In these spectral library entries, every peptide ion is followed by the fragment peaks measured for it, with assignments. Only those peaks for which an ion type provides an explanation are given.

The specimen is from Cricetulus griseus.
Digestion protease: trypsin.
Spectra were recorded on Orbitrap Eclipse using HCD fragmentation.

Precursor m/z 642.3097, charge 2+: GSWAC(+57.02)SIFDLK
120.081   13 imm(F),
129.102   13 y1-H2O,
130.086   7 y1-NH3,
133.043   3 imm(C(cam)),
145.061   5 b2,
147.113   17 y1,
159.092   100 imm(W),
173.129   6 int. SI-CO,
201.124   9 int. SI,
230.129   8 int. WA-CO,
246.124   3 int. SW-CO,
256.109   3 int. SW-H2O,
258.124   7 int. WA,
260.197   25 y2,
274.119   5 int. SW,
303.146   3 a3,
313.130   45 b3-H2O,
331.141   22 b3,
343.144   4 int. C(+57.02)SI-H2O,
361.155   4 int. C(+57.02)SI,
374.182   4 a4,
375.225   15 y3,
384.168   7 b4-H2O,
402.178   11 b4,
418.156   3 int. WAC(+57.02),
463.220   5 int. SIFD,
522.293   23 y4,
561.769   19 y9-NH3++,
570.283   7 y9++,
633.302   5 precursor-H2O++,
635.377   9 y5,
722.409   32 y6,
865.416   5 y7-NH3,
882.440   83 y7,
953.477   94 y8,
1139.553   7 y9
Estimated probability: 0.99